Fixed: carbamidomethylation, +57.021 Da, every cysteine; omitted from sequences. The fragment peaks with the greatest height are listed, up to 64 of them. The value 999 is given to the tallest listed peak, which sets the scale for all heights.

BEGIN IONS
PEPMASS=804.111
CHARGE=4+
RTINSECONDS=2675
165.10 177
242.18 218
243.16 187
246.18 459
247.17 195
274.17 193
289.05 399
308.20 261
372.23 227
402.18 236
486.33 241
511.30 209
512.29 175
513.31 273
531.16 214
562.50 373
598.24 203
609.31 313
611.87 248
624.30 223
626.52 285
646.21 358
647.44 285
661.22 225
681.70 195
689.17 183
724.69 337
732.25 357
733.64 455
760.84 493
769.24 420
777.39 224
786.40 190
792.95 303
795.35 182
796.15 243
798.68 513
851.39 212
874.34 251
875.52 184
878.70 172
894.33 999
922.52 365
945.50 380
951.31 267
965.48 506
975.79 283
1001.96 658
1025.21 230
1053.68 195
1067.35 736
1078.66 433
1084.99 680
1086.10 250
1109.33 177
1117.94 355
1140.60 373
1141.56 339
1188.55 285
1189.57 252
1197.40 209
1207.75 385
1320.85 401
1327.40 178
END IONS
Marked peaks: 246.18 y_2 +VK, 609.31 y_5 +YAE, 513.31 y_8 2+ +CQQ, 1188.55 y_9 +Y, 894.33 y_14 2+, 951.31 y_15 2+ +N, 1001.96 y_16 2+ +T, 1067.35 y_17 2+ +M, 1140.60 y_18 2+ +M(ox), 760.84 y_18 3+, 1197.40 y_19 2+ +L, 798.68 y_19 3+, 922.52 y_22 3+ +LEE, 975.79 y_23 3+ +C, 1189.57 y_9 13C
Assignment: AAFCLEELM(ox)MTNPHNHLYCQQYAEVK
Reliability: 60%
Runners-up: AAFCLEELMM(ox)TNPHNHLYCQQYAEVK, 25%
The doubt is over which residue is modified.
Protein: ER membrane protein complex subunit 2 (EMC2, Q15006)
Location: 174-199
Protein's organism: Homo sapiens

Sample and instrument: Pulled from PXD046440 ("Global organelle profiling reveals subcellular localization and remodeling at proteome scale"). Species in the dataset: Homo sapiens and Human coronavirus OC43. The study maps the subcellular location of human proteins by immuno-capture of organelles and subcellular structures from HEK293 cells carrying CRISPR-introduced endogenous tags, followed by mass spectrometry. It also profiles how protein localization changes after infection with coronavirus OC43. A centrifugation-based nuclear/organelle/cytosol fractionation complements the immunoprecipitations. Conditions of this sample: strain: HEK293; material: cells. Digestion enzyme: trypsin. MS/MS on Orbitrap Fusion Lumos, fragmentation by HCD. Expect fragment mass errors of up to 0.5 m/z.